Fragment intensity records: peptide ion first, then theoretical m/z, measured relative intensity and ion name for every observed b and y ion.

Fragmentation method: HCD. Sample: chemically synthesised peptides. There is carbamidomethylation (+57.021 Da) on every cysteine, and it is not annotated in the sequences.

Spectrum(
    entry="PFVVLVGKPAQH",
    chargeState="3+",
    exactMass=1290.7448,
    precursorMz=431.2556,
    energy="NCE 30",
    peaks=[(156.077, 55, "y1"), (226.616, 14, "y4^2"), (245.128, 54, "b2"), (284.135, 6, "y2"), (344.197, 52, "b3"), (355.172, 15, "y3"), (368.709, 11, "y7^2"), (425.251, 24, "y8^2"), (443.265, 51, "b4"), (452.225, 100, "y4"), (474.785, 13, "y9^2"), (524.319, 8, "y10^2"), (556.349, 26, "b5"), (580.320, 7, "y5"), (637.342, 51, "y6"), (736.410, 35, "y7"), (849.494, 27, "y8"), (948.562, 15, "y9")]
)

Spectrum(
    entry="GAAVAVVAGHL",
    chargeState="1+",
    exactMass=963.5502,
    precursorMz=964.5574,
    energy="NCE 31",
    peaks=[(200.103, 13, "b3"), (269.161, 65, "y2"), (299.171, 25, "b4"), (326.182, 57, "y3"), (370.208, 87, "b5"), (397.219, 100, "y4"), (469.277, 80, "b6"), (496.288, 63, "y5"), (568.345, 25, "b7"), (595.356, 24, "y6"), (639.382, 13, "b8"), (666.393, 21, "y7"), (833.463, 45, "b10")]
)

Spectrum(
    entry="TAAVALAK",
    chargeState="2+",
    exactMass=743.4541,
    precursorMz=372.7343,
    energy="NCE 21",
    peaks=[(147.113, 2, "y1"), (173.092, 49, "b2"), (218.150, 4, "y2"), (244.129, 9, "b3"), (286.692, 1, "y6^2"), (322.211, 3, "y7^2"), (331.234, 3, "y3"), (343.198, 1, "b4"), (402.271, 13, "y4"), (501.340, 16, "y5"), (572.377, 100, "y6"), (643.414, 16, "y7")]
)

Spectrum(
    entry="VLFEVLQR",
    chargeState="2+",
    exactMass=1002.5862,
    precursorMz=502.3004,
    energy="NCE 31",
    peaks=[(175.119, 16, "y1"), (213.160, 37, "b2"), (303.178, 7, "y2"), (360.228, 3, "b3"), (396.224, 7, "y6^2"), (416.262, 16, "y3"), (452.766, 1, "y7^2"), (489.271, 3, "b4"), (515.330, 33, "y4"), (588.339, 1, "b5"), (644.373, 36, "y5"), (791.441, 100, "y6"), (904.525, 11, "y7")]
)

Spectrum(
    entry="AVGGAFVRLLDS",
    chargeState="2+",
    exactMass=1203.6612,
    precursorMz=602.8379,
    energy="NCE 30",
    peaks=[(106.050, 3, "y1"), (171.113, 43, "b2"), (221.077, 14, "y2"), (228.134, 8, "b3"), (285.156, 7, "b4"), (334.161, 1, "y3"), (356.193, 10, "b5"), (379.719, 3, "b8^2"), (425.245, 1, "y7^2"), (436.261, 2, "b9^2"), (503.261, 5, "b6"), (567.319, 1, "y11^2"), (602.330, 5, "b7"), (603.346, 21, "y5"), (702.414, 19, "y6"), (758.431, 3, "b8"), (849.483, 27, "y7"), (871.515, 6, "b9"), (920.520, 9, "y8"), (977.541, 11, "y9"), (984.599, 6, "b10"), (1034.563, 100, "y10")]
)

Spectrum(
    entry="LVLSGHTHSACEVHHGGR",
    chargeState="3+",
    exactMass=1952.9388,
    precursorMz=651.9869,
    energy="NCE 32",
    peaks=[(213.160, 38, "b2"), (282.143, 10, "y5^2"), (289.162, 11, "y3"), (426.221, 19, "y4"), (563.280, 18, "y5"), (623.778, 11, "y11^2"), (662.348, 8, "y6"), (674.302, 19, "y12^2"), (742.832, 12, "y13^2"), (771.342, 27, "y14^2"), (814.858, 54, "y15^2"), (871.400, 100, "y16^2"), (920.935, 7, "y17^2"), (951.421, 6, "y8"), (1022.458, 7, "y9"), (1109.490, 7, "y10"), (1246.549, 11, "y11")]
)

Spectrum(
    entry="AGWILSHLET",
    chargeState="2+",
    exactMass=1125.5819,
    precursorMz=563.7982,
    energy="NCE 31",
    peaks=[(120.066, 29, "y1"), (129.066, 10, "b2"), (315.145, 100, "b3"), (428.229, 13, "b4"), (499.251, 25, "y4"), (586.283, 31, "y5"), (699.367, 63, "y6"), (765.404, 9, "b7"), (812.451, 52, "y7"), (878.488, 9, "b8"), (1007.531, 13, "b9"), (1055.552, 9, "y9")]
)